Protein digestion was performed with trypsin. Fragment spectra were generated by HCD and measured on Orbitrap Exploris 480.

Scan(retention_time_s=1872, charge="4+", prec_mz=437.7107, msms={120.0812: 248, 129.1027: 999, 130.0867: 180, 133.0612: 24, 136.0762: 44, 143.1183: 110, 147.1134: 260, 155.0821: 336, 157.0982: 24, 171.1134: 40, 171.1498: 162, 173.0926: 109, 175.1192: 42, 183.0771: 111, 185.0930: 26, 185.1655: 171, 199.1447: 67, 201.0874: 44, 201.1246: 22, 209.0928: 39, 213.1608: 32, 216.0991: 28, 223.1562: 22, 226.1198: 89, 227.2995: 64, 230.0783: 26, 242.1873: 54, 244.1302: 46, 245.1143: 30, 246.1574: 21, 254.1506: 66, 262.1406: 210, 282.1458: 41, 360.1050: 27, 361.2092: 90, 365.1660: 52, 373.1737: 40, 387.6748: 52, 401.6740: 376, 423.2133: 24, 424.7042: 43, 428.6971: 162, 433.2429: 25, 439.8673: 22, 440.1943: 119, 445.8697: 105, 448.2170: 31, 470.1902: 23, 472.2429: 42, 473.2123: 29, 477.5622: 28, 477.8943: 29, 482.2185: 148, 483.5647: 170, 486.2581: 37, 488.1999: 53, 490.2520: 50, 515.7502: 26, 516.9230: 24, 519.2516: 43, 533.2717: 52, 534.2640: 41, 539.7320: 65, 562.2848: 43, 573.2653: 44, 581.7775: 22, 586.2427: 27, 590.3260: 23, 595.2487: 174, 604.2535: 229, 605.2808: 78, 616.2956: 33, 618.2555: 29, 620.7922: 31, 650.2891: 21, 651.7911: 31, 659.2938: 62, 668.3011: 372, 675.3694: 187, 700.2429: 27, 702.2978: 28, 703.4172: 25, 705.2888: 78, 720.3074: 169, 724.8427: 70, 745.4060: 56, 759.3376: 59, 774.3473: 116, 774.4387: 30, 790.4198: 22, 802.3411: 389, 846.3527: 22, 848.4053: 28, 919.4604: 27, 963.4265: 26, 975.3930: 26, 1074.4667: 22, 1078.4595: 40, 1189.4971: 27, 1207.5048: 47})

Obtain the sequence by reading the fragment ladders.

With m/z 437.7107 and charge 4+, the precursor has a neutral mass of 1746.814 Da.

y series (read from the C-terminus; start 19.018, water plus a proton):
y1 147.1134: +128.0956 = K
y2 262.1406: +115.0272 = D
y3 361.2092: +99.0686 = V
y4 490.2520: +129.0428 = E
y5 605.2808: +115.0288 = D
y6 720.3074: +115.0266 = D
y7 848.4053: +128.0979 = K
y8 963.4265: +115.0212 = D
y9 1078.4595: +115.0330 = D
y10 1207.5048: +129.0453 = E
End of the y ladder to MH+: 540.32 = residues not identified by this step

What the steps support is <gap 540.32>EDDKDDEVDK; they leave the rest open.

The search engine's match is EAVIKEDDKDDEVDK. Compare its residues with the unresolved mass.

EAVIK accounts for the 540.32 gap (calc. 540.327).
Total: 1746.816 Da calculated, 1746.814 Da from the precursor.

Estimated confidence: 99%
Identified fragments:
129.10  y1-H2O
130.09  y1-NH3
147.11  y1
173.09  a2
183.08  b2-H2O
201.09  b2
244.13  y2-H2O
245.11  y2-NH3
262.14  y2
282.15  b3-H2O
360.11  internal EDD
361.21  y3
373.17  internal KED
424.70  y7 2+
445.87  y11 3+
472.24  y4-H2O
473.21  y8-H2O 2+
482.22  y8 2+
483.56  y12 3+
486.26  internal IKED
488.20  internal KEDD
490.25  y4
539.73  y9 2+
595.25  y10-H2O 2+
604.25  y10 2+
605.28  y5
620.79  b11-H2O 2+
659.29  y11-H2O 2+
668.30  y11 2+
702.30  y6-H2O
720.31  y6
724.84  y12 2+
848.41  y7
963.43  y8
1078.46  y9
1189.50  y10-H2O
1207.50  y10